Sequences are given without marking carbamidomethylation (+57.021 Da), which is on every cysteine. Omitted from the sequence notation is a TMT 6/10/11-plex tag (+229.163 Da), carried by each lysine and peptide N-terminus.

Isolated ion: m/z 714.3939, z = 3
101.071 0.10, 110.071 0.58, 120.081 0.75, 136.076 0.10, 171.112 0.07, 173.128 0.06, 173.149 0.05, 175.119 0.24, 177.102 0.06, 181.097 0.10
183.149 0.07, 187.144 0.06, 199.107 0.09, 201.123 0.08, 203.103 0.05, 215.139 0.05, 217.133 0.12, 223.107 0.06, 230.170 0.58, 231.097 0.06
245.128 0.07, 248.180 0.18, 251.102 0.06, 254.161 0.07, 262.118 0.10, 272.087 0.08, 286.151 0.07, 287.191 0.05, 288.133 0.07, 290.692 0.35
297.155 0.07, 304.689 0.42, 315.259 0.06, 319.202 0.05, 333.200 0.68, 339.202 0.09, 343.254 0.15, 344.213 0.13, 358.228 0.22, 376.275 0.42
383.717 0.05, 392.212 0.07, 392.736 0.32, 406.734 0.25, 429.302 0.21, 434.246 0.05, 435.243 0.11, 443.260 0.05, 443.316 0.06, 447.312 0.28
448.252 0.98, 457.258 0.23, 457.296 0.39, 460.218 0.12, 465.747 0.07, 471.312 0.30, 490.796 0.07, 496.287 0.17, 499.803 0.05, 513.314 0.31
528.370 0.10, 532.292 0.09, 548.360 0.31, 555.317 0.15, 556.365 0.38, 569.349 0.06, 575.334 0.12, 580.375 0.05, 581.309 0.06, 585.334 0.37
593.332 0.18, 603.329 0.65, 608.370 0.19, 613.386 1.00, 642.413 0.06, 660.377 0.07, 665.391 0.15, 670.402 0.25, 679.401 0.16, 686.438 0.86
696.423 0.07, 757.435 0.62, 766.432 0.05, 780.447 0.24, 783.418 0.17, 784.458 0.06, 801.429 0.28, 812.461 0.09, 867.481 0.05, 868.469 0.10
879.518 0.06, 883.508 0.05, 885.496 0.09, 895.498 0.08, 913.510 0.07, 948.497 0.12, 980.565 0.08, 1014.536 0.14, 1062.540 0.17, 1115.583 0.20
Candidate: QLHGFTITEQPFPLQR
P(correct): 99%
Explained intensity: 42%
Order not shown by the fragments: P13-Q15
Peaks accounted for: 175.119 (y1 +R); 513.314 (y4 +PLQ); 660.377 (y5 +F); 757.435 (y6 +P); 885.496 (y7 +Q); 1014.536 (y8 +E); 1115.583 (y9 +T); 358.228 (b1 +Q); 471.312 (b2 +L); 608.370 (b3 +H); 304.689 (b3++); 665.391 (b4 +G); 333.200 (b4++); 812.461 (b5 +F); 406.734 (b5++); 913.510 (b6 +T); 457.258 (b6++); 286.151 (y2-NH3); 496.287 (y4-NH3); 868.469 (y7-NH3); 895.498 (b6-H2O); 448.252 (b6-H2O++); 555.317 (b8-H2O++); 443.316 (a2); 580.375 (a3); 339.202 (int(PLQ)); 101.071 (Imm-Q); 110.071 (Imm-H); 120.081 (Imm-F); 230.170 (cleaved tag)

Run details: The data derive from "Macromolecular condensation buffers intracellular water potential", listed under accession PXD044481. The sample originates from Mus musculus. The sample: material: primary lung fibroblasts; tmt channels: control, hypoosmotic, hyperosmotic, low temperature, high temperature (duplicates) mixed in one run. Cleaved with trypsin. Spectra from Q Exactive, fragmentation method HCD.